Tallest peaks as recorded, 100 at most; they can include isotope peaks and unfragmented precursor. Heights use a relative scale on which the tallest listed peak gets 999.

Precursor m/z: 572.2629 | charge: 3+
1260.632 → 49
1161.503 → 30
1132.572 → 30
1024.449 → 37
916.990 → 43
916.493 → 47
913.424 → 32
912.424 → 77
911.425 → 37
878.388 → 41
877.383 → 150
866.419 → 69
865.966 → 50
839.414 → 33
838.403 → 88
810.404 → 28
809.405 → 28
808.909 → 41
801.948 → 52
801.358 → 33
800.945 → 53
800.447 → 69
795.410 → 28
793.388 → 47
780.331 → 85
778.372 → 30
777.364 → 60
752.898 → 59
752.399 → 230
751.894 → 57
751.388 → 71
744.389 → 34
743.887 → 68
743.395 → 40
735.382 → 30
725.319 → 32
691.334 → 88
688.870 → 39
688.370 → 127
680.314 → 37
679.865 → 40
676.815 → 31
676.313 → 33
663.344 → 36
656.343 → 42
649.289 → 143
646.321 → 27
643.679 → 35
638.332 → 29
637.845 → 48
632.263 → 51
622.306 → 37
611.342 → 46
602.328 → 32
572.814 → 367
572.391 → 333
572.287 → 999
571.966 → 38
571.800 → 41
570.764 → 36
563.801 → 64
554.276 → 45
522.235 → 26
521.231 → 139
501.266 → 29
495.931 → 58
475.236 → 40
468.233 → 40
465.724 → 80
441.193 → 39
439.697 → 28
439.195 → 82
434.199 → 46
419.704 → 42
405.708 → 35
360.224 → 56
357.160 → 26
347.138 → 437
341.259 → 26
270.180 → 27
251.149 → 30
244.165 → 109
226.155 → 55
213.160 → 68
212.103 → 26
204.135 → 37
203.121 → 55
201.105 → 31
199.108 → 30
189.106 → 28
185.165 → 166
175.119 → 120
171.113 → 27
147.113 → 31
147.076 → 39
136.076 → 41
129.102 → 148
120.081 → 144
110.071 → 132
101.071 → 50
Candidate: LCSHIHFPMQSGSDR (very strong, 99%)
Molecular formula: C72H111N23O22S2; Mass error: -2.7 ppm; Intensity explained: 30%; Cleavages seen: 10 of 14; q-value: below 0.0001; Source protein: tRNA-2-methylthio-N(6)-dimethylallyladenosine synthase (miaB, B2UQE7); Residues: 272-286; Organism: Akkermansia muciniphila; Order taken from the database: C2-H4, G12-D14
What each peak is: 101.071 -> immonium Q, 110.071 -> immonium H, 120.081 -> immonium F, 175.119 -> y1+, 189.106 -> a2+, 347.138 -> int MQS, 357.160 -> int PMQ, 419.704 -> b7++, 434.199 -> y4+, 439.195 -> y8++, 439.697 -> y8++ isotope, 441.193 -> b4+, 468.233 -> b8++, 521.231 -> y5+, 522.235 -> y5+ isotope, 554.276 -> b5+, 632.263 -> y6-NH3+, 649.289 -> y6+, 663.344 -> a6+, 691.334 -> b6+, 780.331 -> y7+, 801.358 -> y14++, 810.404 -> a7+, 838.403 -> b7+, 839.414 -> b7+ isotope, 877.383 -> y8+, 878.388 -> y8+ isotope, 1024.449 -> y9+, 1161.503 -> y10+

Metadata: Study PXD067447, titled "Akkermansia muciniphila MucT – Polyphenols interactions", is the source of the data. Organism: Akkermansia muciniphila ATCC BAA-835. Sample conditions: strain: MucT (ATCC BAA-835); material: cells; medium: basal medium; treatment: vehicle control; time: 21 h. Digested with trypsin. Instrument: Orbitrap Exploris 480, HCD.